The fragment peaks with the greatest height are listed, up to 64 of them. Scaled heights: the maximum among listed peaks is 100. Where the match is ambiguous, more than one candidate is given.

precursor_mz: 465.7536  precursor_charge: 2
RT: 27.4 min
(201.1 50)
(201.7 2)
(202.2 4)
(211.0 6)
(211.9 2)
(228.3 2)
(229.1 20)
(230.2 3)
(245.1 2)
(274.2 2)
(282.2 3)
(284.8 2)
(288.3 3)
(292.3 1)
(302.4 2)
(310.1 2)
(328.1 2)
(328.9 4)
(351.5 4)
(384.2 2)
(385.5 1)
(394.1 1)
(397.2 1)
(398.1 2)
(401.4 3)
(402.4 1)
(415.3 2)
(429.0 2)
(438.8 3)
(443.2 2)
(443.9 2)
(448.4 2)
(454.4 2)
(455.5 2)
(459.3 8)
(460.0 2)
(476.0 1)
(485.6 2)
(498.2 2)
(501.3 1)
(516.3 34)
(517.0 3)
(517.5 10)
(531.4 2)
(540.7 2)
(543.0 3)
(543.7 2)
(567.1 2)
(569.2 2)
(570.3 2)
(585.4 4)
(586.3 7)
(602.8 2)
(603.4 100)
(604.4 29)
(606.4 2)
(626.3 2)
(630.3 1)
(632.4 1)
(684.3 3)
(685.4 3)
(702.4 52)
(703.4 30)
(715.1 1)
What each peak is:
201.1,a2+
211.0,b2-H2O+
229.1,b2+
288.3,y2+
310.1,b3-H2O+
401.4,y8++
459.3,y4+
516.3,y5+
585.4,y6-H2O+
586.3,y6-NH3+
603.4,y6+
604.4,y6+ M+1
626.3,b7-NH3+
684.3,y7-H2O+
702.4,y7+
703.4,y7+ M+1
Potential peptides:
1. EVVSGGNLR (very high)
Modified residues: none; Chemical formula: C38H67N13O14; Theoretical neutral mass: 929.4930 Da; Precursor mass error: -0.4 ppm; Precursor neutral mass: 929.493 Da; Termini: one end was not made by the enzyme

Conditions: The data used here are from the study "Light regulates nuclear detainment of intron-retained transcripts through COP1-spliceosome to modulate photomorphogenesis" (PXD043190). organism=Arabidopsis thaliana. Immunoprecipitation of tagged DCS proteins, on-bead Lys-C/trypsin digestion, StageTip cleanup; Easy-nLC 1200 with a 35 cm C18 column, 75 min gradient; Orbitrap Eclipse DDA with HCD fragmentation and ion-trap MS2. Sample details: genotype: DCS5 overexpression (YFP tag); treatment: immunoprecipitation bait DCS5 (YFP tag). For digestion, trypsin was used. Fragmentation: HCD. The fragment scans are low resolution (about ±0.5 m/z).